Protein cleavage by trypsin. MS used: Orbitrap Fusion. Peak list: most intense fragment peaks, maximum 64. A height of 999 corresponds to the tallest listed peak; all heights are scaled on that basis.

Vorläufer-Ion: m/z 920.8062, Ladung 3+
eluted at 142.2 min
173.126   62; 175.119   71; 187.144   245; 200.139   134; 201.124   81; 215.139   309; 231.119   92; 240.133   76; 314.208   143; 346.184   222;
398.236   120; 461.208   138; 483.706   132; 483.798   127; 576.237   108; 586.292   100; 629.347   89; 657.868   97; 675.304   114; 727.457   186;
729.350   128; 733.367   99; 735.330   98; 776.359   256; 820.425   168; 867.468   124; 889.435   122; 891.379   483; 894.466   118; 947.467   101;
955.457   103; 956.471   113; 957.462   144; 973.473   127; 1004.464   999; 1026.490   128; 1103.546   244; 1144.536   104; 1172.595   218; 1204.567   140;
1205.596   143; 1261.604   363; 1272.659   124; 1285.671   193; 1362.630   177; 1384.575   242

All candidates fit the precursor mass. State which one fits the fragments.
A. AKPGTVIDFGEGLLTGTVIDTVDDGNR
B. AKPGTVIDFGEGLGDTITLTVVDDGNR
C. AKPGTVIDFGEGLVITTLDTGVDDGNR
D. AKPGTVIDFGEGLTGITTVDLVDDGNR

AKPGTVIDFGEGLLTGTVIDTVDDGNR, candidate A.

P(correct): 99%
Matched peaks:
y1	175.119
internal LT-CO	187.144
b2	200.139
internal TV	201.124
internal LT	215.139
internal TVI	314.208
y3	346.184
y4	461.208
y5	576.237
y6	675.304
y7	776.359
b17-H2O++	820.425
y8	891.379
y9	1004.464
y10	1103.546
b12	1172.595
y11	1204.567
y12	1261.604
b13	1285.671
y13	1362.630